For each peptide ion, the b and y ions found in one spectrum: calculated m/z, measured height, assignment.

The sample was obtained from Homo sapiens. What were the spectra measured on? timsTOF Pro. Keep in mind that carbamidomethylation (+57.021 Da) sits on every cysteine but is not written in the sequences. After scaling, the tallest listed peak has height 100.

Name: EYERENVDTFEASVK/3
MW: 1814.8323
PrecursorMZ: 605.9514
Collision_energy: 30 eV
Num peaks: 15
333.213 19 y3
404.250 100 y4
518.223 18 b8++
533.293 60 y5
578.257 24 b4
680.361 28 y6
697.849 44 y12++
706.802 3 b11++
707.299 22 b5
762.370 84 y13++
781.409 44 y7
821.342 13 b6
896.436 22 y8
920.411 17 b7
995.504 35 y9

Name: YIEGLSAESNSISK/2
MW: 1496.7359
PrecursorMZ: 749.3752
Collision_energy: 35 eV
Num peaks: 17
277.155 96 b2
406.197 73 b3
434.261 38 y4
463.219 73 b4
548.304 85 y5
576.303 59 b5
635.336 65 y6
663.335 41 b6
764.378 79 y7
835.416 68 y8
863.415 16 b8
922.448 100 y9
1035.532 38 y10
1092.553 25 y11
1151.521 20 b11
1221.596 65 y12
1334.680 32 y13

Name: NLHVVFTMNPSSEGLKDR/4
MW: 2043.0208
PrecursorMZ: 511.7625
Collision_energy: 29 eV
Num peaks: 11
365.193 100 b3
464.262 55 b4
494.757 48 y9++
563.330 56 b5
588.346 65 y5
710.398 79 b6
717.389 61 y6
804.421 37 y7
811.446 72 b7
891.453 64 y8
988.506 47 y9

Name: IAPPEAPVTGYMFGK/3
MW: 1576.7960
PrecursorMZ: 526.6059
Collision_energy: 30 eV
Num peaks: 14
351.203 77 y3
500.252 76 y9++
508.277 48 b5
535.771 74 y10++
579.314 76 b6
645.307 100 y5
676.366 70 b7
697.345 73 y13++
702.328 36 y6
803.376 71 y7
902.444 50 y8
999.497 47 y9
1070.534 37 y10
1296.629 49 y12

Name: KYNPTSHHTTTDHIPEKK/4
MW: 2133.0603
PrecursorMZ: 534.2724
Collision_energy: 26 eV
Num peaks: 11
275.208 65 y2
404.250 64 y3
406.208 47 b3
483.233 49 b8++
501.303 100 y4
614.387 49 y5
692.318 45 b12++
760.847 35 b13++
828.400 17 b7
864.937 59 y15++
1383.629 49 b12

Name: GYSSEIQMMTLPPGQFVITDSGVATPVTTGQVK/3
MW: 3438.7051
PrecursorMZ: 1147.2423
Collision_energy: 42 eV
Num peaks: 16
431.261 87 y4
633.357 65 y6
637.283 43 b6
765.341 63 b7
787.425 100 y16++
829.478 69 y8
896.382 59 b8
930.525 82 y9
1001.563 77 y10
1027.422 59 b9
1100.086 60 y22++
1100.631 73 y11
1128.470 12 b10
1157.652 11 y12
1241.554 43 b11
1460.759 65 y15

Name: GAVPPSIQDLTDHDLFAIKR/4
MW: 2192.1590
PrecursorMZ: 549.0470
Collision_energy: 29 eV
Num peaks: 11
303.214 50 y2
416.298 68 y3
487.335 46 y4
500.290 81 y8++
634.404 49 y5
722.383 100 y12++
723.847 19 b14++
747.488 81 y6
862.515 38 y7
886.471 46 y15++
999.573 86 y8

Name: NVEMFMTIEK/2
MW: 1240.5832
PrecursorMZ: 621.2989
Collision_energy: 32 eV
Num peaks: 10
214.119 57 b2
276.155 39 y2
343.161 47 b3
389.239 36 y3
474.202 56 b4
490.287 100 y4
621.328 67 y5
768.396 78 y6
899.437 81 y7
1028.479 36 y8

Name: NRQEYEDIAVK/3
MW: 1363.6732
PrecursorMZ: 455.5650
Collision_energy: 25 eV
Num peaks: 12
246.181 39 y2
271.151 55 b2
317.218 89 y3
399.210 57 b3
430.302 100 y4
528.253 66 b4
545.329 35 y5
674.372 49 y6
691.316 36 b5
820.358 36 b6
837.435 32 y7
935.385 34 b7

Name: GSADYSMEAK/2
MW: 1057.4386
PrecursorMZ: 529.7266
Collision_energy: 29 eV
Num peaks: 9
218.150 39 y2
331.125 40 b4
347.193 80 y3
478.233 30 y4
494.188 35 b5
565.265 100 y5
728.328 50 y6
843.355 52 y7
914.392 42 y8

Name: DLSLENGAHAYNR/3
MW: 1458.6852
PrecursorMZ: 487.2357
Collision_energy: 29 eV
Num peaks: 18
229.118 32 b2
262.135 11 y4++
289.162 38 y2
316.150 20 b3
330.664 27 y5++
366.183 22 y6++
451.715 39 y8++
452.225 58 y3
516.236 35 y9++
523.262 100 y4
572.778 34 y10++
616.294 22 y11++
643.294 16 b12++
660.321 22 y5
731.358 24 y6
788.380 35 y7
902.423 12 y8
1031.465 25 y9

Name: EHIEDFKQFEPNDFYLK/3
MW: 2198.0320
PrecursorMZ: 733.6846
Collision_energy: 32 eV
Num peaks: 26
260.197 78 y2
267.109 91 b2
380.193 55 b3
423.260 20 y3
448.729 84 y7++
509.235 70 b4
514.246 32 b8++
570.329 32 y4
587.780 63 b9++
624.262 24 b5
652.301 100 b10++
685.356 66 y5
714.862 32 y11++
771.331 70 b6
788.396 65 y12++
799.398 25 y6
815.363 51 b13++
845.909 74 y13++
888.897 6 b14++
896.451 77 y7
899.426 26 b7
910.430 55 y14++
966.973 55 y15++
1025.494 41 y8
1027.484 59 b8
1172.562 35 y9

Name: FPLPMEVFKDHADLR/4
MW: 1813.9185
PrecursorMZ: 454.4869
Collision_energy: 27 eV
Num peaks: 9
288.203 50 y2
455.265 57 b4
474.267 48 y4
550.796 59 y9++
611.326 55 y5
680.838 100 y11++
726.353 48 y6
854.448 49 y7
1229.627 26 y10